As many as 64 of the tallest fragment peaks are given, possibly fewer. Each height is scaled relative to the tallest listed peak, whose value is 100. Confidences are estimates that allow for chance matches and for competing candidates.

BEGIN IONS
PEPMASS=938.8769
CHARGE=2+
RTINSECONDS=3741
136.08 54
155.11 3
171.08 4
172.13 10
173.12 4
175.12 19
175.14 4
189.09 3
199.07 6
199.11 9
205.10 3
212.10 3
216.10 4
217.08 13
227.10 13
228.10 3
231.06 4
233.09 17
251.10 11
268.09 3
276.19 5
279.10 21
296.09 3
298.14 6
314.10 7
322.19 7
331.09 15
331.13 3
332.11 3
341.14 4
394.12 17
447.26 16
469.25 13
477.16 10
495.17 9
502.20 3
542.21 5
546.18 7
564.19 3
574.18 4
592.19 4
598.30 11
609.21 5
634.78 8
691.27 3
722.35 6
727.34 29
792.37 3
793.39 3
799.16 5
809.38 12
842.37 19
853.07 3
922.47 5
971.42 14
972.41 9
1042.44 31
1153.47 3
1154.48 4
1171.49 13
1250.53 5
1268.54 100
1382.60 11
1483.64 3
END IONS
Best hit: YDDTNPEAEDEEFFR
Estimated confidence: almost certain, 99%
Bonds covered: 13 of 14
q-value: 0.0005
Protein match: glutamine--tRNA ligase (PTSG_02371, F2U204)
Position in protein: 303-317
Protein's organism: Salpingoeca rosetta
Order not shown by the fragments: Y1-D2
Fragment ions:
* 136.08 = imm(Y)
* 175.12 = y1
* 189.09 = int DT-CO
* 199.07 = int DT-H2O
* 199.11 = int PE-CO
* 212.10 = int NP
* 216.10 = int TN
* 217.08 = int DT
* 227.10 = int PE
* 231.06 = int DD
* 251.10 = a2
* 279.10 = b2
* 298.14 = int PEA
* 314.10 = int DDT-H2O
* 322.19 = y2
* 331.13 = int DTN
* 332.11 = int DDT
* 341.14 = int NPE
* 394.12 = b3
* 469.25 = y3
* 477.16 = b4-H2O
* 495.17 = b4
* 542.21 = int PEAED
* 592.19 = b5-NH3
* 598.30 = y4
* 609.21 = b5
* 634.78 = y10++
* 727.34 = y5
* 842.37 = y6
* 971.42 = y7
* 1042.44 = y8
* 1153.47 = y9-H2O
* 1154.48 = y9-H2O isotope
* 1171.49 = y9
* 1250.53 = y10-H2O
* 1268.54 = y10
* 1382.60 = y11
* 1483.64 = y12

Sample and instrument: Enzymatic digestion was performed using trypsin.